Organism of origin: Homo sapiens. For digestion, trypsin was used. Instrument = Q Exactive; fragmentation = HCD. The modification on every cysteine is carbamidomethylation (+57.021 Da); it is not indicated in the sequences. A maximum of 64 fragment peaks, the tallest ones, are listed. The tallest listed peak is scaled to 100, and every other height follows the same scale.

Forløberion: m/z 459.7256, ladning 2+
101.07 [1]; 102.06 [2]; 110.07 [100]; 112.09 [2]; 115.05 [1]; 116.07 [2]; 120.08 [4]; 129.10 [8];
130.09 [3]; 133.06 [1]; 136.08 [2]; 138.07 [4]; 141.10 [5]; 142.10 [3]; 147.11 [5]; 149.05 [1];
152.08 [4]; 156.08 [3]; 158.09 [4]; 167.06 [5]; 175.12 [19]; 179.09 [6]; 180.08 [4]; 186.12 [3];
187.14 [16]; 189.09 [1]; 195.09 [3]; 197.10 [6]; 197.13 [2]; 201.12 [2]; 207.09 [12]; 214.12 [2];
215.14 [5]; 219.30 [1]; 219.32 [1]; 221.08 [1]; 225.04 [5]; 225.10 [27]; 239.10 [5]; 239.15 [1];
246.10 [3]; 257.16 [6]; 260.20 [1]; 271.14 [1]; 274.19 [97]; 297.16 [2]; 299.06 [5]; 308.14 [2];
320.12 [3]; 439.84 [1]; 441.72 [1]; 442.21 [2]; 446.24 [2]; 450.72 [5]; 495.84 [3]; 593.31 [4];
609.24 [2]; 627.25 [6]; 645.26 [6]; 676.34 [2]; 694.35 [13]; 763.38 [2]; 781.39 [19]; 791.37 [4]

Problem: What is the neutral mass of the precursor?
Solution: In daltons, 917.437, from (m/z − 1.00728) × 2.

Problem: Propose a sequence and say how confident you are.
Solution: {"HSTFGDVR": "99%"}

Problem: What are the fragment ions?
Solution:
- y1, 175.12
- y2, 274.19
- y4, 446.24
- y5, 593.31
- y5 2+, 297.16
- y6, 694.35
- y7, 781.39
- b2, 225.10
- b6, 645.26
- y1-NH3, 158.09
- y2-NH3, 257.16
- y6-H2O, 676.34
- y7-H2O, 763.38
- b2-H2O, 207.09
- b3-H2O, 308.14
- b6-H2O, 627.25
- a2, 197.10
- precursor-H2O 2+, 450.72
- internal ST, 189.09
- internal FGD, 320.12
- immonium H, 110.07
- immonium R-NH3, 112.09
- immonium F, 120.08

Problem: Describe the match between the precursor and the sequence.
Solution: The calculated value is m/z 459.7250, and the resulting error is +1.2 ppm.

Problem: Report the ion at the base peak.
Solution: m/z 110.07 is assigned as immonium H, that is, the immonium ion of histidine.

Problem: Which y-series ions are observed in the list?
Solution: y1, y2, y4, y5, y6 and y7.